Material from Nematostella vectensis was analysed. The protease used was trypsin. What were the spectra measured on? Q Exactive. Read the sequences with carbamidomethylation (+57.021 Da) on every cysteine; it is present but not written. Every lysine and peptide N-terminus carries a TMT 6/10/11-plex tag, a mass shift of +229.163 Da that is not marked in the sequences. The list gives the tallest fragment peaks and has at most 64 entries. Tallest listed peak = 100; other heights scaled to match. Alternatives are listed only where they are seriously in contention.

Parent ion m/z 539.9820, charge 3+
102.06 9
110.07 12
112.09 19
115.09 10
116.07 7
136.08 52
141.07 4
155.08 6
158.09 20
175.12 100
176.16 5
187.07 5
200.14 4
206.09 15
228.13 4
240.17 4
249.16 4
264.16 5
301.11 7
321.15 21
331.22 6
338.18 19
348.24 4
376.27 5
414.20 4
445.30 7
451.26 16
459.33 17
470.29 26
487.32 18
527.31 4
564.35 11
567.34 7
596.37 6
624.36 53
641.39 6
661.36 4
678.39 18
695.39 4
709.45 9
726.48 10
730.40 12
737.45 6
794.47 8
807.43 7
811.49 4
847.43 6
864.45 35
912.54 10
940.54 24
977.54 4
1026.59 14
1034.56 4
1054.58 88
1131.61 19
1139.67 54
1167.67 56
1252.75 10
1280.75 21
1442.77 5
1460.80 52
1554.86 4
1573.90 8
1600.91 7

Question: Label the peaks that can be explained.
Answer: imm(E) = 102.06, imm(R-NH3) = 112.09, imm(Y) = 136.08, int PG = 155.08, y(1)-NH3 = 158.09, y(1) = 175.12, int GE = 187.07, int NL-CO = 200.14, int NL = 228.13, int GEN = 301.11, y(2)-NH3 = 321.15, b(1) = 331.22, y(2) = 338.18, int IGEN = 414.20, y(3) = 451.26, b(2)-NH3 = 470.29, b(2) = 487.32, y(4) = 564.35, b(3)-NH3 = 567.34, b(4)-NH3 = 624.36, b(4) = 641.39, y(5)-NH3 = 661.36, y(5) = 678.39, b(5)-NH3 = 737.45, b(6)-NH3 = 794.47, y(6) = 807.43, y(7)-NH3 = 847.43, y(7) = 864.45, a(7) = 912.54, b(7) = 940.54, y(8) = 977.54, a(8) = 1026.59, y(9) = 1034.56, b(8) = 1054.58, y(10) = 1131.61, a(9) = 1139.67, b(9) = 1167.67, a(10) = 1252.75, b(10) = 1280.75

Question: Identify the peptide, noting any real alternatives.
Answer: TRPGIGENLIYR, 99%

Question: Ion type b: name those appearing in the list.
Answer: b1, b2, b4, b7, b8, b9 and b10.

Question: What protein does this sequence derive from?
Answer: SCP domain-containing protein (NEMVEDRAFT_v1g220123, A7SZU6), residues 69 to 80.

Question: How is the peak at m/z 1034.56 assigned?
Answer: For m/z 1034.56, the assignment is y(9): the last 9 residues (GIGENLIYR), charge 1+.

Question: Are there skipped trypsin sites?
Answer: Zero missed sites.